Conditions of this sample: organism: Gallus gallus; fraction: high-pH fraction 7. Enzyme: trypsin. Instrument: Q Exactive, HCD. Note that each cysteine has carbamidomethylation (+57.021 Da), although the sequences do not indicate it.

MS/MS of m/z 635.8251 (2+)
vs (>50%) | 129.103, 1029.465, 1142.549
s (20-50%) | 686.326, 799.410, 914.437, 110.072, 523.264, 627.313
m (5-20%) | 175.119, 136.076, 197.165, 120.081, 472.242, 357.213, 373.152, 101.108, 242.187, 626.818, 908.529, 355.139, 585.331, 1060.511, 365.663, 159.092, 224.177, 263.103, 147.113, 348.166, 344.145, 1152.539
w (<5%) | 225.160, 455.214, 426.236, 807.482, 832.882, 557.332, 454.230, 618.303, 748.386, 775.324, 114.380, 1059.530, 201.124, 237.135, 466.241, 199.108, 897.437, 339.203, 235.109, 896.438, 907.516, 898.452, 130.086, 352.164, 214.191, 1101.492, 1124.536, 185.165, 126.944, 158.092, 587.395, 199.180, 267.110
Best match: KLDDLYGTW(+3.99)R, 0.90
Modifications: oxidation to kynurenine on W9
Formula: C57H87N15O18
Theoretical neutral mass: 1269.6354 Da
Precursor mass error: +0.2 ppm
Share of listed intensity explained: 60%
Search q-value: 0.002
Residues whose order the peaks leave open: T8-W9
Ion assignments: y1+ +R 175.119, y3+ +TW(+3.99) 466.241, y4+ +G 523.264, y5+ +Y 686.326, y6+ +L 799.410, y7+ +D 914.437, y8+ +D 1029.465, y9+ +L 1142.549, b2+ +KL 242.187, b3+ +D 357.213, b4+ +D 472.242, b6+ +LY 748.386, y1-NH3+ 158.092, y2-NH3+ 348.166, y9-H2O+ 1124.536, b2-H2O+ 224.177, b2-NH3+ 225.160, b3-H2O+ 339.203, b4-H2O+ 454.230, b4-NH3+ 455.214, a1+ 101.108, a2+ 214.191, prec-H2O++ 626.818, prec-NH3++ 627.313, int LDD 344.145, Imm-Y 136.076, Imm-W 159.092